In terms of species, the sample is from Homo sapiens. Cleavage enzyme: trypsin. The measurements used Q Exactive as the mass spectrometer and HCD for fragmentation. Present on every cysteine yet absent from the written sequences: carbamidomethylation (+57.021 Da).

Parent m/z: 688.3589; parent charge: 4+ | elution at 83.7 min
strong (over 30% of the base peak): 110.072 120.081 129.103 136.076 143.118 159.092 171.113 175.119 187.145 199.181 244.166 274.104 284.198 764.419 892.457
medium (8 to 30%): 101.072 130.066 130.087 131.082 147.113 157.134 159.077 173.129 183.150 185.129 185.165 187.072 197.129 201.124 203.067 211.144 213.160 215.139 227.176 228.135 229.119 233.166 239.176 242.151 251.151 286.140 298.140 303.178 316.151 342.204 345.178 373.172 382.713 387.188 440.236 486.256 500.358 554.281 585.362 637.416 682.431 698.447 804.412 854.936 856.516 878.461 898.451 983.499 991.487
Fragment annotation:
| m/z | ion |
|---|---|
| 101.072 | immonium Q |
| 110.072 | immonium H |
| 143.118 | a(2) |
| 159.092 | immonium W |
| 171.113 | b(2) |
| 175.119 | y(1) |
| 274.104 | SDA internal |
| 284.198 | b(3) |
| 286.140 | DAV internal |
| 298.140 | LSD-H2O internal |
| 303.178 | y(2) |
| 316.151 | LSD internal |
| 373.172 | SDAV internal |
| 382.713 | y(6) 2+ |
| 387.188 | LSDA internal |
| 440.236 | y(3) |
| 554.281 | y(4) |
| 764.419 | y(6) |
| 804.412 | y(12) 2+ |
| 854.936 | y(13) 2+ |
| 878.461 | y(7) |
| 898.451 | y(14) 2+ |
| 991.487 | y(15) 2+ |
First choice: GLILSDAVWSTK[GG]VDCLNPINHQR, 99%
Mods: a diglycine remnant of ubiquitin on K12
Elemental formula: C119H192N36O37S
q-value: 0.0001
Organism: Homo sapiens
Neutral mass: 2749.406 Da